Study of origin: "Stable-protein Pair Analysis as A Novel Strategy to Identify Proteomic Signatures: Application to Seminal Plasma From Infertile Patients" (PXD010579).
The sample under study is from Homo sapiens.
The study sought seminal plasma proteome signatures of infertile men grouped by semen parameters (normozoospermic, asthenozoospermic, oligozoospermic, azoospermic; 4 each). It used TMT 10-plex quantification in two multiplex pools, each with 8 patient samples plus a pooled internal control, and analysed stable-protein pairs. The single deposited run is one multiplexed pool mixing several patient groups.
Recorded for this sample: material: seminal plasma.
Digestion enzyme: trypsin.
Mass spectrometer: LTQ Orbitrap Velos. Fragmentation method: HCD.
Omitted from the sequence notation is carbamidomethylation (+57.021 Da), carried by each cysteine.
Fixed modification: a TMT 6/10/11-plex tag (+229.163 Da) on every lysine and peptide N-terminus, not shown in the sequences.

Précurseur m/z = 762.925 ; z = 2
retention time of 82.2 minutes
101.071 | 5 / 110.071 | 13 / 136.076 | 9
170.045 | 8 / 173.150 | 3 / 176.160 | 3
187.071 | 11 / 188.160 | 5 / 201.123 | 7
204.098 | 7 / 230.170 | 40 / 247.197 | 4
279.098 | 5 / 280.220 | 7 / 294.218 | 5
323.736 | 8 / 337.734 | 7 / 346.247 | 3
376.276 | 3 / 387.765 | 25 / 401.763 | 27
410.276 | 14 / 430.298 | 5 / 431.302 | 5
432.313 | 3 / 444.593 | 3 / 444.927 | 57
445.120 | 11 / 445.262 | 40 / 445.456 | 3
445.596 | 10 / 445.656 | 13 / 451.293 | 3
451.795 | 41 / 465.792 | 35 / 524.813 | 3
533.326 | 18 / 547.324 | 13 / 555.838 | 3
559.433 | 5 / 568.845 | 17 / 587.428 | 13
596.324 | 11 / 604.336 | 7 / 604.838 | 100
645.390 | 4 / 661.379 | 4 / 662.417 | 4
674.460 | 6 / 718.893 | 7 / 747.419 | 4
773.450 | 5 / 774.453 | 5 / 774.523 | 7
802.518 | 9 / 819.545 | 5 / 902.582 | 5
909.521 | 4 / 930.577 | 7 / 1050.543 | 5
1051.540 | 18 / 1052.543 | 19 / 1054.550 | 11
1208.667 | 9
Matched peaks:
- 204.098: y(2) +NA
- 587.428: b(1) +K
- 674.460: b(2) +S
- 802.518: b(3) +Q
- 930.577: b(4) +Q
- 465.792: b(4)++
- 547.324: b(5)++ +Y
- 1208.667: b(6) +D
- 604.838: b(6)++
- 661.379: b(7)++ +L
- 187.071: y(2)-NH3
- 596.324: b(6)-NH3++
- 559.433: a(1)
- 774.523: a(3)
- 902.582: a(4)
- 101.071: imm(Q)
- 136.076: imm(Y)
- 230.170: whole tag
Call: KSQQYDLNA
Match confidence: 0.99
Lower-ranked matches: none
Molecular formula: C61[13C]8H111N15[15N]2O21
Monoisotopic mass: 1523.8350 Da
Bond coverage: 7 of 8
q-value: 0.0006
Neutral mass: 1523.835 Da
Cleavage: one end was not made by the enzyme